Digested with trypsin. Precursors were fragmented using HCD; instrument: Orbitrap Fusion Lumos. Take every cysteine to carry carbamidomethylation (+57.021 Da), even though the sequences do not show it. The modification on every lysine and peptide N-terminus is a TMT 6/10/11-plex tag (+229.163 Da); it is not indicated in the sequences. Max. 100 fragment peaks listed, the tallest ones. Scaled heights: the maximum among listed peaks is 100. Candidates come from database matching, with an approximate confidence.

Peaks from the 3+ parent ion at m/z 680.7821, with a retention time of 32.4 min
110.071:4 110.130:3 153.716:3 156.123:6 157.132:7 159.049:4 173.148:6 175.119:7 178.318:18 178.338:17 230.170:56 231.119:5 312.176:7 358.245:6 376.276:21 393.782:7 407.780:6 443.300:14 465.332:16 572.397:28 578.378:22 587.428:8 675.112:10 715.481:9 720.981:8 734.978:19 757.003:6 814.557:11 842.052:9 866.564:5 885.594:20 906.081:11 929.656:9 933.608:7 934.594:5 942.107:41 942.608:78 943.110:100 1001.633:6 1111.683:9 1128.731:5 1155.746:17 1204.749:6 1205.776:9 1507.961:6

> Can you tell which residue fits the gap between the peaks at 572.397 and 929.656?
Here the gap is 357.259, a match for lysine (K) with a TMT 6/10/11-plex tag with its residue mass of 357.258.

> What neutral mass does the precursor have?
Neutral mass = 3 × (m/z − 1.00728) = 2039.324 Da.

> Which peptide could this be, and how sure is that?
KQVAPEKPVK
Confidence: high
Close rivals: -

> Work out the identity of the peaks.
cleaved tag = 230.170, b2(2+) = 358.245, y1 = 376.276, b3(2+) = 407.780, b4(2+) = 443.300, y4(2+) = 465.332, y3 = 572.397, y6(2+) = 578.378, b1 = 587.428, p-NH3(3+) = 675.112, b2 = 715.481, b7(2+) = 734.978, b3 = 814.557, b4 = 885.594, y4 = 929.656, b6 = 1111.683, y6 = 1155.746

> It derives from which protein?
Activated RNA polymerase II transcriptional coactivator p15 (SUB1, P53999), residues 29 to 38.

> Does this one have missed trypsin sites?
1 altogether: after K1.

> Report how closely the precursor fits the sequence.
The calculated m/z equals 680.7832; accordingly, the error equals -1.6 ppm.

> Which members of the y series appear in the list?
y1, y3, y4 and y6.